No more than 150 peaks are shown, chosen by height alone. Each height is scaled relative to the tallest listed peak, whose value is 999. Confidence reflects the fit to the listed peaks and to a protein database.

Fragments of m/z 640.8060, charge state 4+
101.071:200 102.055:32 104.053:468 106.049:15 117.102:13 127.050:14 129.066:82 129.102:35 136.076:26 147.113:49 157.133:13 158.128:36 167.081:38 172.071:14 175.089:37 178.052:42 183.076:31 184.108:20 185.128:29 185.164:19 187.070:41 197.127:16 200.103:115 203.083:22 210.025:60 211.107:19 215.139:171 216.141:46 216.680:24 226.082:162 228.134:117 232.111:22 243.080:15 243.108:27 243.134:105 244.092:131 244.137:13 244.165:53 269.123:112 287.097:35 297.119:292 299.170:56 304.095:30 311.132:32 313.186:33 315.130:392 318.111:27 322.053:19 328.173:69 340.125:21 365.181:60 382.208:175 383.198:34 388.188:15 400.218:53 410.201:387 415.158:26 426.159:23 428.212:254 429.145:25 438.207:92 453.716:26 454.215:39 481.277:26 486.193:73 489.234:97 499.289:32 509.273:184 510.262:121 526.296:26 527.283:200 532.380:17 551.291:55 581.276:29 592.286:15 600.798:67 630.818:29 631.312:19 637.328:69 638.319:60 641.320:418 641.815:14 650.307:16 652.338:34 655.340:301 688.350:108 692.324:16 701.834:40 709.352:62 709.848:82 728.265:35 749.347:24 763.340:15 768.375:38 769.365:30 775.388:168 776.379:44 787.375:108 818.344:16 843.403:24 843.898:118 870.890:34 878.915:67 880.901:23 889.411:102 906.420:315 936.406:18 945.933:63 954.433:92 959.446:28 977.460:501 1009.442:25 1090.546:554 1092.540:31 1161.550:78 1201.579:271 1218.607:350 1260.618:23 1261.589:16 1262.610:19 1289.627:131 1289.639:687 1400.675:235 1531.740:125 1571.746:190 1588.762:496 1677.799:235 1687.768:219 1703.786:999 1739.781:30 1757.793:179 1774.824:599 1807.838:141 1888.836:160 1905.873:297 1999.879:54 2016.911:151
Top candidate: ENALVQMADGNQAQLAMSHLN[Ammonia-loss]GHK (70%)
Peak annotations:
1703.786 y16
1289.639 y12
1774.824 y17
1090.546 y10
977.460 y9
1588.762 y15
104.053 Imm-M
315.130 b3
410.201 b4-H2O
1218.607 y11
906.420 y8
655.340 b6
1905.873 y18
297.119 b3-H2O
1201.579 y11-NH3
428.212 b4
1400.675 y13-NH3
101.071 Imm-Q
527.283 b5
1571.746 y15-NH3
509.273 b5-H2O
1757.793 y17-NH3
775.388 y7
226.082 b2-H2O
1888.836 y18-NH3
2016.911 y19-NH3
244.092 b2
1531.740 y14
228.134 int(VQ)
200.103 int(QA)
688.350 y6
489.234 y9^2
438.207 y4
954.433 b9-H2O
709.848 y13^2 isotope
637.328 b6-H2O
600.798 y11-H2O^2
878.915 y17-H2O^2
709.352 y13^2
638.319 b6-NH3
299.170 int(NAL)
551.291 y5
400.218 a4
147.113 y1
187.070 int(AD)
768.375 b7-H2O
175.089 int(MA-CO)
287.097 int(DGN)
129.102 y1-H2O
313.186 int(AQL)
499.289 a5
102.055 a1
185.128 int(AL)
959.446 y9-H2O
318.111 int(MAD)
243.108 int(NQ)
415.158 int(DGNQ)
453.716 y8^2
203.083 int(MA)
211.107 int(LN[Ammonia-loss])
592.286 y17^3
172.071 int(GN)
157.133 int(AL-CO)

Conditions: Species: Homo sapiens. Conditions of this sample: strain: HEK293; material: nuclear extract; extract: biotinylated RNA oligonucleotide pull-down. Protease used: trypsin. Tandem mass spectra were obtained on Q Exactive. Charge deconvolution was applied to those fragments whose charge was readable.